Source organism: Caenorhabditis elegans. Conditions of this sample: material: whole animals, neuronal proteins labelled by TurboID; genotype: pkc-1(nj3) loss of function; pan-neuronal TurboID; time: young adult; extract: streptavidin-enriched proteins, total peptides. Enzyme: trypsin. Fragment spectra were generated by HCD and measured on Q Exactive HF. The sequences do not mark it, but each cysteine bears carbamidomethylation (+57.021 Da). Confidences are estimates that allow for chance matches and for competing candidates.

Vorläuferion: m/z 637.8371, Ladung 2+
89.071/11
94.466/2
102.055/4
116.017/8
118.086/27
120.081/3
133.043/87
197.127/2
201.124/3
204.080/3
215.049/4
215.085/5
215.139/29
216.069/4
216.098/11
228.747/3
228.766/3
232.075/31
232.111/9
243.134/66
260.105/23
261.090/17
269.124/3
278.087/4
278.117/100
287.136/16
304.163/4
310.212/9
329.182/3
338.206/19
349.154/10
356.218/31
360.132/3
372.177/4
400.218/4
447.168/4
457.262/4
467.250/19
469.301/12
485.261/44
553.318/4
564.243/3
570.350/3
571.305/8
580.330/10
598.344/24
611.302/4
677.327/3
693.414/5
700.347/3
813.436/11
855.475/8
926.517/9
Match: ELIEIISGAACV
Posterior probability: 0.99
Modified residues: only the fixed ones
Mass error: +0.7 ppm
Taxon: Caenorhabditis elegans
Residues the ladder does not order: E1-L2, S7-G8
Explained peaks: 118.086 = y1+; 278.117 = y2+; 349.154 = y3+; 564.243 = y6+; 677.327 = y7+; 243.134 = b2+; 356.218 = b3+; 485.261 = b4+; 598.344 = b5+; 855.475 = b8+; 926.517 = b9+; 260.105 = y2-H2O+; 338.206 = b3-H2O+; 467.250 = b4-H2O+; 580.330 = b5-H2O+; 693.414 = b6-H2O+; 102.055 = a1+; 215.139 = a2+; 457.262 = a4+; 570.350 = a5+; 201.124 = IS internal; 204.080 = AC-CO internal; 216.098 = SGA internal; 232.075 = AC internal; 287.136 = SGAA internal; 329.182 = ISGA internal; 360.132 = GAAC internal; 469.301 = LIEI internal; 133.043 = imm(C(cam))